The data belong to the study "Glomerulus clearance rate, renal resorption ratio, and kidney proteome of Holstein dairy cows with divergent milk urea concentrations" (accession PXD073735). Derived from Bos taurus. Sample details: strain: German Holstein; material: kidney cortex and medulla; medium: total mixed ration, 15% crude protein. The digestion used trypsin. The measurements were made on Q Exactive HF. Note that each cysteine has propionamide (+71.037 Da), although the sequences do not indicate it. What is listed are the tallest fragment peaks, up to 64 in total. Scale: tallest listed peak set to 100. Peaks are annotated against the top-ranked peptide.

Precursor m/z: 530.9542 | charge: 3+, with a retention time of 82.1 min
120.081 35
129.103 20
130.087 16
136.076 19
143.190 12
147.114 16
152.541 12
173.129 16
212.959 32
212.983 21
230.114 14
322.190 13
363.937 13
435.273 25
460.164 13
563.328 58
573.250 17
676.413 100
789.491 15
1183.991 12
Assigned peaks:
322.190  y2 +FR
435.273  y3 +L
563.328  y4 +Q
676.413  y5 +L
789.491  y6 +I
230.114  b2 +TQ
460.164  b4 +DD
573.250  b5 +I
120.081  immonium F
Shortlist: {"TQDDIQTILQLFR": "99%"}
Precursor mass error: -0.3 ppm
Explained intensity: 61%
Bonds covered: 8 of 12
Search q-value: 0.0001
Neutral mass: 1589.841 Da